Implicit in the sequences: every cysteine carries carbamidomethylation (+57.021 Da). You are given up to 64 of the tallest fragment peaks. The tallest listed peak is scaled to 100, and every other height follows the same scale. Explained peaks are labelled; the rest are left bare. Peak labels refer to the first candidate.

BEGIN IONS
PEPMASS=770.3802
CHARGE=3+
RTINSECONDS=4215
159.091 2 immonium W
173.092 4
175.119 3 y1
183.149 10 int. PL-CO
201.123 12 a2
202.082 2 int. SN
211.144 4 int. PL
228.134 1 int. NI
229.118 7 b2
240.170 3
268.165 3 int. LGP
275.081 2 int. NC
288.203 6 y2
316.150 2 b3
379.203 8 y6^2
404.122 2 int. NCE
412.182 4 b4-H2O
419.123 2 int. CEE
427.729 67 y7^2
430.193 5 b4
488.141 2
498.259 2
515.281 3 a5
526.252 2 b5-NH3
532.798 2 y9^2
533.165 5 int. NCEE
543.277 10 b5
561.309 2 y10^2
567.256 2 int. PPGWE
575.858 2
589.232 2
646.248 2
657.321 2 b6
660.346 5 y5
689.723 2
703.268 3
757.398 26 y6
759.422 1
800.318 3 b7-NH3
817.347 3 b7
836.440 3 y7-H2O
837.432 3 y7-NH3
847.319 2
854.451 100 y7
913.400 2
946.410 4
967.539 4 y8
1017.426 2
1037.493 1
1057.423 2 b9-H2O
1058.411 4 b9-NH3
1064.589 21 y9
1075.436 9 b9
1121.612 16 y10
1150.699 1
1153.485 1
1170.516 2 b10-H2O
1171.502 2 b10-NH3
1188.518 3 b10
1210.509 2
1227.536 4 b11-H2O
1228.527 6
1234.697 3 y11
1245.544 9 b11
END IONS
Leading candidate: DLSNINCEELGPLPPGWEIR (prob. 0.99)
PTMs: only the fixed ones | Elemental formula: C101H157N27O33S | Share of listed intensity explained: 90% | Bond coverage: 15 of 19 | From protein: E3 ubiquitin-protein ligase SMURF2 (SMURF2, Q9HAU4) | Neutral mass: 2308.119 Da | Stretches of unproven order: D1-L2, G16-E18

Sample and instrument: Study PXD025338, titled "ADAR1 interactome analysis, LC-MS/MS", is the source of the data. The material is from Homo sapiens. Conditions of this sample: strain: HEK-293T; material: cells. Protease: trypsin. Recorded with HCD fragmentation (instrument: Q Exactive).